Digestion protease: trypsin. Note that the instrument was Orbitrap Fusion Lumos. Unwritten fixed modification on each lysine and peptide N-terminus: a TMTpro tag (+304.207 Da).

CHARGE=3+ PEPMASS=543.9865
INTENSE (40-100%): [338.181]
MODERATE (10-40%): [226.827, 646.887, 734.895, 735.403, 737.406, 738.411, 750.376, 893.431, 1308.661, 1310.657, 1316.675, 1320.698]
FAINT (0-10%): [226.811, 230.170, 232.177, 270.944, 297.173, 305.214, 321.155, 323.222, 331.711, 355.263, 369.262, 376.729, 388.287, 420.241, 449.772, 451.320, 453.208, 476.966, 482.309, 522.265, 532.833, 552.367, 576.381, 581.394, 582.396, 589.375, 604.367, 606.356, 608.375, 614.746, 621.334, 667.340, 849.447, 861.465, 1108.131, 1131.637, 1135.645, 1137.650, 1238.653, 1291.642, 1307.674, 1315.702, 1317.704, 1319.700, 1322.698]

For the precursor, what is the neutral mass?
1628.938 Da, the result of (m/z minus 1.00728) times 3.

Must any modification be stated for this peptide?
Yes. Modification entry: deamidation on N6.

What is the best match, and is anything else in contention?
KPETIN(+0.98)YR (98%)

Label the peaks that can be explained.
mz,ion
305.214,cleaved tag
321.155,y2-NH3
338.181,y2
369.262,b1++
453.208,y3
482.309,b3++
532.833,b4++
589.375,b5++
646.887,b6++
667.340,y5
893.431,y7

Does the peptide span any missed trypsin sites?
Missed cleavages: none.

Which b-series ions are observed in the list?
b1, b3, b4, b5 and b6.

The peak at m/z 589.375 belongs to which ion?
The identity of the m/z 589.375 peak is b5++: the first 5 residues (KPETI), charge 2+.

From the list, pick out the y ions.
y2, y3, y5 and y7.